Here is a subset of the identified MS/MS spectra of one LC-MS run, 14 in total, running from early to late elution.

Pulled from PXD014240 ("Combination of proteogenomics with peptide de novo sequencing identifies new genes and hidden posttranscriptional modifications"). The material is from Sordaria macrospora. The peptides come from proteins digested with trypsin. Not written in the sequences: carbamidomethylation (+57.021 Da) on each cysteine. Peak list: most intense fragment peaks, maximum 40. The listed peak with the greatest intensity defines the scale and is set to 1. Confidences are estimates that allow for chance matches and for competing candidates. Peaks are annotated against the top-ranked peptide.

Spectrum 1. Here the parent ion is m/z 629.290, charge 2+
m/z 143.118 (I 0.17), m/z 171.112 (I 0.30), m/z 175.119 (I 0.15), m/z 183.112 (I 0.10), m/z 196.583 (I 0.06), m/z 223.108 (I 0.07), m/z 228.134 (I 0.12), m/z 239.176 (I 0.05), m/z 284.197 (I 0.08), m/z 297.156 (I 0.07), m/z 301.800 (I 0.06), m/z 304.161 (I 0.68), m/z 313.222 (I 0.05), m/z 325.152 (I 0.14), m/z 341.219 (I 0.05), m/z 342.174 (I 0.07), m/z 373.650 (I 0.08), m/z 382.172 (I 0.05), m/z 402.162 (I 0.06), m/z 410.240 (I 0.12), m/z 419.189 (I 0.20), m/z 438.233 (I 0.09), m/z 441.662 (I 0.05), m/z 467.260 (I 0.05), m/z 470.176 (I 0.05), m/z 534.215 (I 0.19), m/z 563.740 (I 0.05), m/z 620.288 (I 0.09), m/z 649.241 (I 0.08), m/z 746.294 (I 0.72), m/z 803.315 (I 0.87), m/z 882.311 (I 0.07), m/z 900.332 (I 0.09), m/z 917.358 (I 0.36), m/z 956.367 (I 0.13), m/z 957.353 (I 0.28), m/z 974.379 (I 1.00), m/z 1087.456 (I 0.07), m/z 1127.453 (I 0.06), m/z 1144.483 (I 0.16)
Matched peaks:
175.119,y_1 +R
304.161,y_2 +E
419.189,y_3 +D
534.215,y_4 +D
649.241,y_5 +D
746.294,y_6 +P
373.650,y_6++
803.315,y_7 +G
402.162,y_7++
917.358,y_8 +N
974.379,y_9 +G
1087.456,y_10 +L
1144.483,y_11 +G
171.112,b_2 +LG
284.197,b_3 +L
341.219,b_4 +G
900.332,y_8-NH3
956.367,y_9-H2O
957.353,y_9-NH3
1127.453,y_11-NH3
563.740,y_11-H2O++
438.233,b_5-NH3
143.118,a_2
313.222,a_4
620.288,p-H2O++
228.134,int(GLG)
342.174,int(GLGN)
Proposed peptides: {"LGLGNGPDDDER": 0.99}
Molecular formula: C50H80N16O22
Calculated monoisotopic mass: 1256.5633 Da
Protein's organism: Sordaria macrospora

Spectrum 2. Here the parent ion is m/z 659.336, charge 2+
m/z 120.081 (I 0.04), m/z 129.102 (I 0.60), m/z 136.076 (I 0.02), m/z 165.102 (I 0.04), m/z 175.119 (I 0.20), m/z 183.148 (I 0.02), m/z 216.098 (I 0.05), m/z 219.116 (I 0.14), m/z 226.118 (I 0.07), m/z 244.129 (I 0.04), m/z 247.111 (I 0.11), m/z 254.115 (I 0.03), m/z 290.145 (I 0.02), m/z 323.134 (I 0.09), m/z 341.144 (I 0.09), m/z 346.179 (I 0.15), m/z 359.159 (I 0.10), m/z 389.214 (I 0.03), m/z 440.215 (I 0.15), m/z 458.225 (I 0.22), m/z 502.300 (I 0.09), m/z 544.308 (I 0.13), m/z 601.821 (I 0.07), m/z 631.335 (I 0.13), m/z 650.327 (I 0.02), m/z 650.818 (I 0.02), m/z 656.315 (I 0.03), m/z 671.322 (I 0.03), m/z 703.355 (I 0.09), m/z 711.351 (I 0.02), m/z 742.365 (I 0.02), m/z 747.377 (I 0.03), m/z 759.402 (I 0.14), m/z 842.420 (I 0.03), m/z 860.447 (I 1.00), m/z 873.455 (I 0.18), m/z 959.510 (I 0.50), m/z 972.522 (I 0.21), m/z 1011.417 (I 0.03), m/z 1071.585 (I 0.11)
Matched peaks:
175.119,y_1 +R
290.145,y_2 +D
389.214,y_3 +V
502.300,y_4 +L
631.335,y_5 +E
759.402,y_6 +Q
860.447,y_7 +T
959.510,y_8 +V
544.308,y_9++ +K
601.821,y_10++ +D
359.159,b_3 +DDK
458.225,b_4 +V
742.365,y_6-NH3
341.144,b_3-H2O
440.215,b_4-H2O
650.327,p-H2O++
650.818,p-NH3++
244.129,int(DK)
Proposed peptides: {"DDKVTQELVDR": 0.99}
Molecular formula: C54H92N16O22
Calculated monoisotopic mass: 1316.6572 Da
Protein's organism: Sordaria macrospora

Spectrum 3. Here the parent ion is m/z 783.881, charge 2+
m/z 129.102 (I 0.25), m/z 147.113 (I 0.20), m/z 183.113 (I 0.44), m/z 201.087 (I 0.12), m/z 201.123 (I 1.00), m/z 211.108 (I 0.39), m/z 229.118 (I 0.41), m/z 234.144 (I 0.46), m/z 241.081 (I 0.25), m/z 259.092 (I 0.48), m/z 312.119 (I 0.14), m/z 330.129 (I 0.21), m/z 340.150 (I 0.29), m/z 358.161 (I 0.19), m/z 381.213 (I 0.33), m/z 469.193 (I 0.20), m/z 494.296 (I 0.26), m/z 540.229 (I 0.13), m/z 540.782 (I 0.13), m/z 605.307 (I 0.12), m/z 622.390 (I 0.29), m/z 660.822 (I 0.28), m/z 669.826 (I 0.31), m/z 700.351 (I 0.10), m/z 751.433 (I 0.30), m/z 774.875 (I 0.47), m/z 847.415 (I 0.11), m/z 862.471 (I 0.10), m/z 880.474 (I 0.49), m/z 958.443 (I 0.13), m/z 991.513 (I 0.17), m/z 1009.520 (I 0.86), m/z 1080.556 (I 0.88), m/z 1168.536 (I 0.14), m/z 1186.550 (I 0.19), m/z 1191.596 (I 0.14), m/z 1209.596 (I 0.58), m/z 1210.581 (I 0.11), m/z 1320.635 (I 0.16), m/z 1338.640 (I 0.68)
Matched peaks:
147.113,y_1 +K
234.144,y_2 +S
381.213,y_3 +F
494.296,y_4 +L
622.390,y_5 +K
751.433,y_6 +E
880.474,y_7 +E
1009.520,y_8 +E
1080.556,y_9 +A
540.782,y_9++
1209.596,y_10 +E
605.307,y_10++
1338.640,y_11 +E
669.826,y_11++
229.118,b_2 +EV
358.161,b_3 +E
1186.550,b_10
129.102,y_1-H2O
862.471,y_7-H2O
991.513,y_8-H2O
1191.596,y_10-H2O
1320.635,y_11-H2O
660.822,y_11-H2O++
211.108,b_2-H2O
340.150,b_3-H2O
469.193,b_4-H2O
540.229,b_5-H2O
1168.536,b_10-H2O
201.123,a_2
774.875,p-H2O++
201.087,int(EA)
241.081,int(EE-H2O)
259.092,int(EE)
312.119,int(EEA-H2O)
330.129,int(EEA)
Proposed peptides: {"EVEEAEEEKLFSK": 0.99}
Molecular formula: C68H107N15O27
Calculated monoisotopic mass: 1565.7461 Da
Protein's organism: Sordaria macrospora

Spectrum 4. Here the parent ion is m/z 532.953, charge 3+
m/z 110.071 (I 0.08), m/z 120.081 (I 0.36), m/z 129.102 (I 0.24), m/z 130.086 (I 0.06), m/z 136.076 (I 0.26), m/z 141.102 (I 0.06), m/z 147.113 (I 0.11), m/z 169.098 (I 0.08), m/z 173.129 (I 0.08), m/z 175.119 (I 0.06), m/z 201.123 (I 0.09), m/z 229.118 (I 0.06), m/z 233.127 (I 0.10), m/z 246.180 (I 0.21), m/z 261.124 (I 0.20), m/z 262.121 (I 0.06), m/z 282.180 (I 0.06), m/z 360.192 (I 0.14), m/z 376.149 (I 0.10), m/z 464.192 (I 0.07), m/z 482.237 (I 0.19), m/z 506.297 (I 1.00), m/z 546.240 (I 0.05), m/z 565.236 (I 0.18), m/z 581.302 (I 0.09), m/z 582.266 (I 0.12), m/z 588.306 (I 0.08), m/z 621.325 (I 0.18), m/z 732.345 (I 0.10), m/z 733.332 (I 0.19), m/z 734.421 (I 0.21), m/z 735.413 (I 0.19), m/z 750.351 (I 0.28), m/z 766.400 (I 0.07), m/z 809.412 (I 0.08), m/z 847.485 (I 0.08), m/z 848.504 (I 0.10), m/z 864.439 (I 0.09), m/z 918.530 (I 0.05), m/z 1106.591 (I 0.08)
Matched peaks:
147.113,y_1 +K
246.180,y_2 +V
506.297,y_4 +PY
621.325,y_5 +D
847.485,y_7 +IL
918.530,y_8 +A
582.266,b_5
750.351,b_7 +PA
129.102,y_1-H2O
130.086,y_1-NH3
464.192,b_4-NH3
565.236,b_5-NH3
732.345,b_7-H2O
733.332,b_7-NH3
141.102,int(PA-CO)
169.098,int(PA)
201.123,int(LD-CO)
229.118,int(LD)
233.127,int(PY-CO)
261.124,int(PY)
282.180,int(PAI)
360.192,int(PYV)
376.149,int(DPY)
110.071,imm. H
136.076,imm. Y
Proposed peptides: {"QTHNTPAILDPYVK": 0.99}
Molecular formula: C72H113N19O22
Calculated monoisotopic mass: 1595.8308 Da
Protein's organism: Sordaria macrospora

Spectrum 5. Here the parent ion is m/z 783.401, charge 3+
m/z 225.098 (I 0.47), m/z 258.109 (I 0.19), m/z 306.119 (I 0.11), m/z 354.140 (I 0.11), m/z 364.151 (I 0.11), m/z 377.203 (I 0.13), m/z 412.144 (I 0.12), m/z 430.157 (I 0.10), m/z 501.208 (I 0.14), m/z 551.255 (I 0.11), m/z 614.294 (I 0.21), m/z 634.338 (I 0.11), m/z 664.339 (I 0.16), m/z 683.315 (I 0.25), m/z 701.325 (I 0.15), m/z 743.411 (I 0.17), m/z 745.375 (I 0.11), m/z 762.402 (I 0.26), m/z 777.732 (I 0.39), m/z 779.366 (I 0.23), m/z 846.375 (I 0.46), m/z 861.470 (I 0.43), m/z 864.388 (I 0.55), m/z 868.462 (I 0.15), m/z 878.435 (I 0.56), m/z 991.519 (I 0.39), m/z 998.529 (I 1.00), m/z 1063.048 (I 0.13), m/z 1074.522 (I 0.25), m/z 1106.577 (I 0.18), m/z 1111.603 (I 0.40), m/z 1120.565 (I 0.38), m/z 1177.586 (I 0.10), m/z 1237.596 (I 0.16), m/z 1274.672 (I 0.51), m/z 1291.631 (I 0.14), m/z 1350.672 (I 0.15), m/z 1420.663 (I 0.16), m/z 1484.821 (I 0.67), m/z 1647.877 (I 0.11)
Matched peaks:
377.203,y_3 +TEK
634.338,y_5 +KE
762.402,y_6 +Q
861.470,y_7 +V
998.529,y_8 +H
1111.603,y_9 +L
1274.672,y_10 +Y
1484.821,y_12 +PI
1647.877,y_13 +Y
225.098,b_2 +HS
354.140,b_3 +E
501.208,b_4 +F
614.294,b_5 +I
701.325,b_6 +S
864.388,b_7 +Y
1074.522,b_9 +PI
1237.596,b_10 +Y
1350.672,b_11 +L
745.375,y_6-NH3
683.315,b_6-H2O
846.375,b_7-H2O
777.732,p-NH3+++
364.151,int(SEF)
Proposed peptides: {"HSEFISYPIYLHVQKETEK": 0.99}
Molecular formula: C109H162N26O32
Calculated monoisotopic mass: 2347.1848 Da
Protein's organism: Sordaria macrospora

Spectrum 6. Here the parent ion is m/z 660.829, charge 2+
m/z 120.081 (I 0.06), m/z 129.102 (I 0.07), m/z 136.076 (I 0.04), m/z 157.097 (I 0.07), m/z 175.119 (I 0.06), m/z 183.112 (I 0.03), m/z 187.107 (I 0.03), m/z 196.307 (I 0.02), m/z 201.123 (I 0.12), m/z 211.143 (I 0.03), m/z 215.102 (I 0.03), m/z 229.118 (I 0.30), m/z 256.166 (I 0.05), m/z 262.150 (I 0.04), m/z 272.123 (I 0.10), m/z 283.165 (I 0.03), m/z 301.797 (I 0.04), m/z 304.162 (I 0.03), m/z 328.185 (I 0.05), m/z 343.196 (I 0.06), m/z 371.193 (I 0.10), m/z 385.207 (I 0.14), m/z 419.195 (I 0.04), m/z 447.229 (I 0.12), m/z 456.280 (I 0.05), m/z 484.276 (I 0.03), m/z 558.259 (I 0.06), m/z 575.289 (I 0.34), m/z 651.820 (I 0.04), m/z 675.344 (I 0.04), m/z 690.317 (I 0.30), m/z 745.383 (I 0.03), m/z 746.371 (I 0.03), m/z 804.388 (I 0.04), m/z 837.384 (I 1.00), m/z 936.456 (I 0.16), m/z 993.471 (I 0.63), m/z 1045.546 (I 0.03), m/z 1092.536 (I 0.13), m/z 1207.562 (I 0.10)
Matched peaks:
175.119,y_1 +R
262.150,y_2 +S
447.229,y_4 +GQ
575.289,y_5 +Q
690.317,y_6 +D
837.384,y_7 +F
419.195,y_7++
936.456,y_8 +V
993.471,y_9 +G
1092.536,y_10 +V
1207.562,y_11 +D
229.118,b_2 +ID
328.185,b_3 +V
385.207,b_4 +G
484.276,b_5 +V
746.371,b_7 +FD
558.259,y_5-NH3
201.123,a_2
456.280,a_5
651.820,p-H2O++
129.102,int(VG-CO)
157.097,int(VG)
187.107,int(DV-CO)
215.102,int(DV)
256.166,int(VGV)
272.123,int(DVG)
304.162,int(GVF)
371.193,int(DVGV)
120.081,imm. F
Proposed peptides: {"IDVGVFDQGQSR": 0.99}
Molecular formula: C56H89N17O20
Calculated monoisotopic mass: 1319.6470 Da
Protein's organism: Sordaria macrospora

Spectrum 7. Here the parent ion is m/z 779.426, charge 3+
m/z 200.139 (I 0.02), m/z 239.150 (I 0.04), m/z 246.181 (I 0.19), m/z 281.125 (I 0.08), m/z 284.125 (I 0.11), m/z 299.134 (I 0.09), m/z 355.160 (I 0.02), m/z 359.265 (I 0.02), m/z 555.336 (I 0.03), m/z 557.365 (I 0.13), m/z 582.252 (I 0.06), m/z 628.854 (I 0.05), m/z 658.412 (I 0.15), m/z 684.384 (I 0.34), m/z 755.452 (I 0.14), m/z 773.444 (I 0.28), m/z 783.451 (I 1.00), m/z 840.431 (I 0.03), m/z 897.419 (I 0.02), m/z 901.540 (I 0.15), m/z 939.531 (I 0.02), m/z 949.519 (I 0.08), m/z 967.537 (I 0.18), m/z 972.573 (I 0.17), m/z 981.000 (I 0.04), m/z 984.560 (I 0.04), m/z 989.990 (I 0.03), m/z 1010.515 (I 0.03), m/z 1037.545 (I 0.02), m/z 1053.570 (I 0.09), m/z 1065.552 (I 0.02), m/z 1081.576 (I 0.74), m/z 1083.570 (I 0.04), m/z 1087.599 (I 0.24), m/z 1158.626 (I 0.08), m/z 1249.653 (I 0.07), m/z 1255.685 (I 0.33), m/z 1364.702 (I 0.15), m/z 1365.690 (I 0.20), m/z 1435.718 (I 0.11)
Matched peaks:
246.181,y_2 +VK
359.265,y_3 +I
557.365,y_5 +PT
658.412,y_6 +T
773.444,y_7 +D
901.540,y_8 +K
972.573,y_9 +A
1087.599,y_10 +D
1158.626,y_11 +A
1255.685,y_12 +P
555.336,b_4
684.384,b_5 +E
783.451,b_6 +V
967.537,b_8 +PS
1081.576,b_9 +N
1249.653,b_11 +PA
1364.702,b_12 +D
1435.718,b_13 +A
239.150,b_2-NH3
949.519,b_8-H2O
981.000,b_18-NH3++
1037.545,b_19-NH3++
755.452,a_6
200.139,int(AK)
281.125,int(PSN-H2O)
284.125,int(PAD)
299.134,int(PSN)
355.160,int(PADA)
582.252,int(PSNPAD)
Proposed peptides: {"VRLWEVPSNPADAKDTPTIVK": 0.99}
Molecular formula: C105H170N28O32
Calculated monoisotopic mass: 2335.2536 Da
Protein's organism: Sordaria macrospora

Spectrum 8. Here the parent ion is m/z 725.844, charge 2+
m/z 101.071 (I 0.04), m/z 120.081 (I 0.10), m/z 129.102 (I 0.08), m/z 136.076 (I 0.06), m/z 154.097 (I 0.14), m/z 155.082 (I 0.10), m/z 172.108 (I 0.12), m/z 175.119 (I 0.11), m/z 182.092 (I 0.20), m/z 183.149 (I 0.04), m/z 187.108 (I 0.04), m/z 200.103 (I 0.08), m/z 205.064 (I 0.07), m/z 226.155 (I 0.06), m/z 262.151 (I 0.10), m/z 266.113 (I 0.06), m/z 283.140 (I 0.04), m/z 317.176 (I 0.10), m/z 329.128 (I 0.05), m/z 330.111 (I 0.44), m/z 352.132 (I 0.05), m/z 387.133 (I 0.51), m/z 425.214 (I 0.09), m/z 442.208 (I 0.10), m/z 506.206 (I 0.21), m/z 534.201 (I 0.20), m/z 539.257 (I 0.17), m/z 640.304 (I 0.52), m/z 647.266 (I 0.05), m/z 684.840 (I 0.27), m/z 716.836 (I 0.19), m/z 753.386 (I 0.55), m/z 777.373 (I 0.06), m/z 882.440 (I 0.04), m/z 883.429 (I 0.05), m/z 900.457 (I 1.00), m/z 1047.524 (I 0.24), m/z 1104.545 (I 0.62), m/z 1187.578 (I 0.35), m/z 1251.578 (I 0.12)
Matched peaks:
175.119,y_1 +R
262.151,y_2 +S
425.214,y_3 +Y
539.257,y_4 +N
640.304,y_5 +T
753.386,y_6 +L
900.457,y_7 +F
1047.524,y_8 +F
1104.545,y_9 +G
1251.578,y_10 +M[+15.9949]
200.103,b_2 +QA
882.440,y_7-H2O
883.429,y_7-NH3
1187.578,y_10-CH4SO
182.092,b_2-H2O
283.140,b_3-CH4SO
329.128,b_3-H2O
330.111,b_3-NH3
387.133,b_4-NH3
534.201,b_5-NH3
101.071,a_1
172.108,a_2
716.836,p-H2O++
205.064,int(M[+15.9949]G)
352.132,int(M[+15.9949]GF)
120.081,imm. F
136.076,imm. Y
Proposed peptides: {"QAM[+15.9949]GFFLTNYSR": 0.99}
Molecular formula: C65H95N17O19S
Calculated monoisotopic mass: 1449.6711 Da

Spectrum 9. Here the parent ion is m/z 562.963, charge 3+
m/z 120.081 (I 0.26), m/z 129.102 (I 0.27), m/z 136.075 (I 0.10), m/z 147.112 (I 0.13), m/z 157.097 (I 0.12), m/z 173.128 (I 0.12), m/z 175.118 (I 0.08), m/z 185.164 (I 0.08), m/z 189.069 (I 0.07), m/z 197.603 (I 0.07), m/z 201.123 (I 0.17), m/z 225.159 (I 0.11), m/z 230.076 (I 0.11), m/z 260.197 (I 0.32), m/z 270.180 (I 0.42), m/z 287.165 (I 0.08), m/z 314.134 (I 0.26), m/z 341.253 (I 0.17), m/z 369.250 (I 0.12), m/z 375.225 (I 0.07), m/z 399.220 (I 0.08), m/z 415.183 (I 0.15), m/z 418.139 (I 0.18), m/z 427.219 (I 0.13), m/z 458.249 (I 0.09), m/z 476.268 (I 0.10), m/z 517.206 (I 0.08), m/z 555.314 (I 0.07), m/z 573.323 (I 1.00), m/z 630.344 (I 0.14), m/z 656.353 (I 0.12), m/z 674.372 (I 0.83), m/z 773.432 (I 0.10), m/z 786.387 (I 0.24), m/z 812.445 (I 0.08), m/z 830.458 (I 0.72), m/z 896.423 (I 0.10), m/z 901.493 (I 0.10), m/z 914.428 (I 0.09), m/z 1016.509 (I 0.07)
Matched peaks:
147.112,y_1 +K
260.197,y_2 +L
375.225,y_3 +D
476.268,y_4 +T
573.323,y_5 +P
287.165,y_5++
674.372,y_6 +T
773.432,y_7 +V
830.458,y_8 +G
901.493,y_9 +A
1016.509,y_10 +D
157.097,b_2 +VG
270.180,b_3 +L
369.250,b_4 +V
786.387,b_8
914.428,b_10 +AG
555.314,y_5-H2O
656.353,y_6-H2O
812.445,y_8-H2O
896.423,b_10-H2O
129.102,a_2
341.253,a_4
173.128,int(VT-CO)
189.069,int(GM)
201.123,int(VT)
230.076,int(ND)
314.134,int(PTD)
399.220,int(VTPT)
415.183,int(TPTD)
418.139,int(GMND)
427.219,int(PTDL)
Proposed peptides: {"VGLVGMNDAGVTPTDLK": 0.99}
Molecular formula: C72H123N19O25S
Calculated monoisotopic mass: 1685.8658 Da
Protein's organism: Sordaria macrospora

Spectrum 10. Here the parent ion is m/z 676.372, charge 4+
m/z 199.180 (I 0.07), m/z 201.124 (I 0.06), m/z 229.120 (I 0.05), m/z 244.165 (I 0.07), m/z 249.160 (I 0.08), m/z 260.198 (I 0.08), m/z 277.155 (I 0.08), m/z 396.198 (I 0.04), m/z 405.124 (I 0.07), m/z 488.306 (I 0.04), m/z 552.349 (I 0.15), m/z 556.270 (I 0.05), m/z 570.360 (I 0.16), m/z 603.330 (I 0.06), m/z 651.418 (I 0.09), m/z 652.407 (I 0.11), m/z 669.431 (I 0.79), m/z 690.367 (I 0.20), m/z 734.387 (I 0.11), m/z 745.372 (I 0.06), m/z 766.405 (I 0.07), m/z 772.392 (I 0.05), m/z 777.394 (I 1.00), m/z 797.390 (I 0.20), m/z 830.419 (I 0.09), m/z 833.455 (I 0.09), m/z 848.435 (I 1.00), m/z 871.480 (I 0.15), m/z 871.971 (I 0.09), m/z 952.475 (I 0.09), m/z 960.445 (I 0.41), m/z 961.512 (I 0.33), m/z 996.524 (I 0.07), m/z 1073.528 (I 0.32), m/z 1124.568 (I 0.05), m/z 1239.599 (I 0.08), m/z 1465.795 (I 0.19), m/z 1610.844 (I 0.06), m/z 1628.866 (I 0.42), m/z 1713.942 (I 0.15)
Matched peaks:
260.198,y_2 +LK
488.306,y_4 +DL
603.330,y_5 +D
690.367,y_6 +S
777.394,y_7 +S
848.435,y_8 +A
961.512,y_9 +I
570.360,b_5
669.431,b_6 +V
1465.795,b_14
1628.866,b_15 +Y
871.480,b_16++ +I
830.419,y_8-H2O
552.349,b_5-H2O
651.418,b_6-H2O
652.407,b_6-NH3
1610.844,b_15-H2O
201.124,int(TV)
229.120,int(DL)
249.160,int(YI-CO)
277.155,int(YI)
405.124,int(SSDD)
556.270,int(PTDKN)
Proposed peptides: {"KLINTVPTDKNPSGYIIASSDDLLK": 0.90}
Molecular formula: C120H200N30O40
Calculated monoisotopic mass: 2701.4538 Da
Protein's organism: Sordaria macrospora

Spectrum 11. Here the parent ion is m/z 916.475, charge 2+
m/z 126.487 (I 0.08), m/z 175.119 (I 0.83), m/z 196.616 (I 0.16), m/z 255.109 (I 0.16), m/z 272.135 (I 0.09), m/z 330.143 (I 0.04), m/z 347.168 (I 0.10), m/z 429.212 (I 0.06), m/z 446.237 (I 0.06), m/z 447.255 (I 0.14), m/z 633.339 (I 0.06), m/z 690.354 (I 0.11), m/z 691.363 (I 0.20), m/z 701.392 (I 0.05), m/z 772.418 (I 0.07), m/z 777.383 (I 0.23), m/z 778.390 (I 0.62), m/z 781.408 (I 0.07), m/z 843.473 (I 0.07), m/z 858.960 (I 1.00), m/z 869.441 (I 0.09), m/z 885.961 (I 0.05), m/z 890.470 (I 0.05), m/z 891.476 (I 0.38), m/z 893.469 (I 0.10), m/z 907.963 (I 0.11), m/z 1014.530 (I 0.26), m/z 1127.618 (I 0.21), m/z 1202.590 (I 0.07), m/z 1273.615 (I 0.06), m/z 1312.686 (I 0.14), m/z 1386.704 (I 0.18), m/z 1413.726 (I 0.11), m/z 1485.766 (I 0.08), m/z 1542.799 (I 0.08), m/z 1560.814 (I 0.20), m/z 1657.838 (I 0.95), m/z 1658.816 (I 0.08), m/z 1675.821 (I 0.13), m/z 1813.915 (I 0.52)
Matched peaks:
175.119,y_1 +R
347.168,y_3 +GD
446.237,y_4 +V
701.392,y_7 +AAL
772.418,y_8 +A
843.473,y_9 +A
1014.530,y_11 +GN
1127.618,y_12 +L
1312.686,y_14 +GQ
1413.726,y_15 +T
1560.814,y_16 +F
858.960,y_17++ +R
272.135,b_2 +DR
1202.590,b_12
1273.615,b_13 +A
1386.704,b_14 +L
1485.766,b_15 +V
1542.799,b_16 +G
1657.838,b_17 +D
330.143,y_3-NH3
429.212,y_4-NH3
255.109,b_2-NH3
907.963,p-NH3++
Proposed peptides: {"DRFTGQLGNAAAALVGDR": 0.99}
Molecular formula: C77H126N26O26
Calculated monoisotopic mass: 1830.9337 Da
Protein's organism: Sordaria macrospora

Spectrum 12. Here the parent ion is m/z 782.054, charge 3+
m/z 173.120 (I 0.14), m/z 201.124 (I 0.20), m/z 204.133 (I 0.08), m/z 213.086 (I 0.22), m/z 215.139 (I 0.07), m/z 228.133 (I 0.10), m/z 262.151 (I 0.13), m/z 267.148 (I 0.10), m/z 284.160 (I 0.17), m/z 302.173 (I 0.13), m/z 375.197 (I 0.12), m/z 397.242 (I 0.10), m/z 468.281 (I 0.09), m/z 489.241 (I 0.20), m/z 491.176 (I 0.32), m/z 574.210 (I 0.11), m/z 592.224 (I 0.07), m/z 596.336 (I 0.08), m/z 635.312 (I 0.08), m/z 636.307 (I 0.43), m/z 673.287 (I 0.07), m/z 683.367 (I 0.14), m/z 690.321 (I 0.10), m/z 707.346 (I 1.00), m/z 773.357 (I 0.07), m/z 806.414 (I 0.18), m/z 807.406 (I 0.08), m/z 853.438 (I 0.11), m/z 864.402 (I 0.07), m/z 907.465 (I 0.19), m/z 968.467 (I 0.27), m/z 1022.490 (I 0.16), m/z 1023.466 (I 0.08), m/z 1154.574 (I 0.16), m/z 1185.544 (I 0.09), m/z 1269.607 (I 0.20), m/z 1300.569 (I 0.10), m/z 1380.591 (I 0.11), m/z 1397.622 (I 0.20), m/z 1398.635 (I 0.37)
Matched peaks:
204.133,y_2 +GK
375.197,y_4 +GN
489.241,y_5 +N
636.307,y_6 +F
707.346,y_7 +A
806.414,y_8 +V
907.465,y_9 +T
1022.490,y_10 +D
1185.544,y_11 +Y
1300.569,y_12 +D
1397.622,y_13 +P
201.124,b_2 +TV
302.173,b_3 +T
690.321,y_7-NH3
1380.591,y_13-NH3
284.160,b_3-H2O
397.242,b_4-H2O
468.281,b_5-H2O
596.336,b_7-H2O
683.367,b_8-H2O
213.086,int(PD)
215.139,int(TL)
491.176,int(PDYD)
592.224,int(PDYDT)
Proposed peptides: {"TVTLAGASVFPDYDTVAFNGNGK": 0.99}
Molecular formula: C105H158N26O35
Calculated monoisotopic mass: 2343.1383 Da
Protein's organism: Sordaria macrospora

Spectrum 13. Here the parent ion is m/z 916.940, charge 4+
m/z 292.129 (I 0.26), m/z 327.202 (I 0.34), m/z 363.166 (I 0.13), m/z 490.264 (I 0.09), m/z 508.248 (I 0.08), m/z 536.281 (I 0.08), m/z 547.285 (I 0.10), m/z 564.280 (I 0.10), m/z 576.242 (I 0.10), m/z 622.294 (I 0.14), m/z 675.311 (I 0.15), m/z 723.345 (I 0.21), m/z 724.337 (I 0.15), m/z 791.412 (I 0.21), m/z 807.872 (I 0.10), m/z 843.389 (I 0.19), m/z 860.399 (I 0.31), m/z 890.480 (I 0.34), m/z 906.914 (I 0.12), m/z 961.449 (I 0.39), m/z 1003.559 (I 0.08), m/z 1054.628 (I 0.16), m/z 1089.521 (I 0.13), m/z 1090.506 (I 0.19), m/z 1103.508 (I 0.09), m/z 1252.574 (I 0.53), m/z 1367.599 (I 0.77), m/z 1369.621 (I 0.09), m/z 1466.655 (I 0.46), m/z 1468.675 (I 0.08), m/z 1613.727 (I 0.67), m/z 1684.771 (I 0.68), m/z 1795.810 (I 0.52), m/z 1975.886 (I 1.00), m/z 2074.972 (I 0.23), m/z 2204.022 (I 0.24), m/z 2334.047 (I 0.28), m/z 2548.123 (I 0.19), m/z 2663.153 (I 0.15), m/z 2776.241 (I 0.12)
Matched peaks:
508.248,y_4
622.294,y_5 +N
723.345,y_6 +T
860.399,y_7 +H
961.449,y_8 +T
1089.521,y_9 +Q
1252.574,y_10 +Y
1367.599,y_11 +D
1466.655,y_12 +V
1613.727,y_13 +F
1684.771,y_14 +A
906.914,y_15++ +Q
1975.886,y_16 +Y
2074.972,y_17 +V
2204.022,y_18 +E
2548.123,y_21 +SQE
327.202,b_3 +VVQ
490.264,b_4 +Y
547.285,b_5 +G
791.412,b_7 +PF
890.480,b_8 +V
1003.559,b_9 +L
843.389,y_7-NH3
1795.810,y_15-NH3
292.129,int(QY)
363.166,int(YQA)
Proposed peptides: {"VVQYGPFVLNSQEEVYQAFVDYQTHTNGFER": 0.99}
Molecular formula: C167H238N42O52
Calculated monoisotopic mass: 3663.7270 Da
Protein's organism: Sordaria macrospora

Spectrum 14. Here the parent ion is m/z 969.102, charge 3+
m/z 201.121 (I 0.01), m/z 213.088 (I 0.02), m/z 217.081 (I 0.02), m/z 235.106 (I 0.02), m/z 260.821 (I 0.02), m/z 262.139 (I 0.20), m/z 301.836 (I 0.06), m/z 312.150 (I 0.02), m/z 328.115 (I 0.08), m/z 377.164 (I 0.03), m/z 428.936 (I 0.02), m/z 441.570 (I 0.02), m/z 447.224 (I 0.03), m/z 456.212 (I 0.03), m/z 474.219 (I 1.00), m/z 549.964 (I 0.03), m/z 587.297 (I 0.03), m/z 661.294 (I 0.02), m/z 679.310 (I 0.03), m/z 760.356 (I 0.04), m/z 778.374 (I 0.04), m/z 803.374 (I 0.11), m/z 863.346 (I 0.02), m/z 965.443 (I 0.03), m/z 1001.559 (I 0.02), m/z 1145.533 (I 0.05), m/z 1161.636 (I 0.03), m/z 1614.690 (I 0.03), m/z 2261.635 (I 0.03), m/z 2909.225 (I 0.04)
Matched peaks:
262.139,y_2 +DK
377.164,y_3 +D
474.219,y_4 +P
587.297,y_5 +I
803.374,y_7 +DT
1145.533,y_10 +DNL
447.224,b_4
679.310,b_6 +TM
778.374,b_7 +V
456.212,y_4-H2O
661.294,b_6-H2O
760.356,b_7-H2O
213.088,int(PD)
217.081,int(DT)
328.115,int(PDD)
Proposed peptides: {"FGLETMVADLEEYDFDNLDTIPDDK": 0.90}
Molecular formula: C128H189N27O48S
Calculated monoisotopic mass: 2904.2899 Da
Protein's organism: Sordaria macrospora